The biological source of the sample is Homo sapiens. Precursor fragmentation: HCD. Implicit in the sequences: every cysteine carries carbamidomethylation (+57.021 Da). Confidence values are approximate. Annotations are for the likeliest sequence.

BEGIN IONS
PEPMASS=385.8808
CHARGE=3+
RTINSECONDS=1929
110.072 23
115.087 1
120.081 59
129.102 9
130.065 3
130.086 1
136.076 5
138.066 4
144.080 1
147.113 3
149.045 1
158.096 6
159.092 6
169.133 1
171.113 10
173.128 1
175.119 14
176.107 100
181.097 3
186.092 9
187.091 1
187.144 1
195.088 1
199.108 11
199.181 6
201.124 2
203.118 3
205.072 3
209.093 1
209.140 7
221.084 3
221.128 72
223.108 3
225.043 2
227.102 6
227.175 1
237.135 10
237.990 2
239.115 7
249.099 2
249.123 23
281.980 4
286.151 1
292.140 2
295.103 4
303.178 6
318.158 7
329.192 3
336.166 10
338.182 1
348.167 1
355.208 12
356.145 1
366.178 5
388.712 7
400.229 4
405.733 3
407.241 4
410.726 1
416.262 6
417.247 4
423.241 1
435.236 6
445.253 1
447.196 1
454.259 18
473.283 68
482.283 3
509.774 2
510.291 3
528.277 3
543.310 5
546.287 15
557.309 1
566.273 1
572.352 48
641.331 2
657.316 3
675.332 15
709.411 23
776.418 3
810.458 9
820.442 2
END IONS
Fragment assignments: [(175.119, "y1"), (303.178, "y2"), (416.262, "y3"), (473.283, "y4"), (572.352, "y5"), (709.411, "y6"), (355.208, "y6^2"), (810.458, "y7"), (405.733, "y7^2"), (454.259, "y8^2"), (249.123, "b2"), (286.151, "y2-NH3"), (445.253, "y8-H2O^2"), (566.273, "b5-H2O"), (221.128, "a2"), (171.113, "internal GL"), (181.097, "internal TP-H2O"), (199.108, "internal TP"), (209.140, "internal HV-CO"), (237.135, "internal HV"), (239.115, "internal TH"), (318.158, "internal PTH-H2O"), (336.166, "internal PTH"), (338.182, "internal THV"), (407.241, "internal HVGL"), (435.236, "internal PTHV"), (110.072, "imm H"), (120.081, "imm F")]
Top hit: FTPTHVGLQR
Certainty: 99%
Calculated monoisotopic mass: 1154.6196 Da
Precursor mass error: +0.8 ppm
Bonds covered: 8 of 9
Protein: Protein 4.2 (EPB42, P16452)
Residues: 654-663
Order not shown by the fragments: F1-T2